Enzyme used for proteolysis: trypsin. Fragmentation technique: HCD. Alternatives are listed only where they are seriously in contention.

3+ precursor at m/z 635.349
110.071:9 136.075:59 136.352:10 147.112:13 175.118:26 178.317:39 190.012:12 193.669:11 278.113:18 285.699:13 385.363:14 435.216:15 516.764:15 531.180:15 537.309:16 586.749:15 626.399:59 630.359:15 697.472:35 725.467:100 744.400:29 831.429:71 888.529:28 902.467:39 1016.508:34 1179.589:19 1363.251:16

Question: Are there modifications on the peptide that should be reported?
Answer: Nope.

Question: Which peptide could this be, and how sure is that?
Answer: TRIVGVVYNASNNELVR [secure, 99%]

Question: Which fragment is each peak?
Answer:
y1 175.12
y5 630.36
y6 744.40
y7 831.43
y8 902.47
y9 1016.51
y10 1179.59
b6 626.40
b7 725.47
b8 888.53
b10++ 537.31
a7 697.47
internal YN 278.11
imm. Y 136.08

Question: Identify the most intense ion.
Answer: The peak at m/z 725.467 is the ion b7, which here means the first 7 residues (TRIVGVV), charge 1+.

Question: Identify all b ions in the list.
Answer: b6, b7, b8 and b10.

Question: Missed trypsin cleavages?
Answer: 1, C-terminal to R2.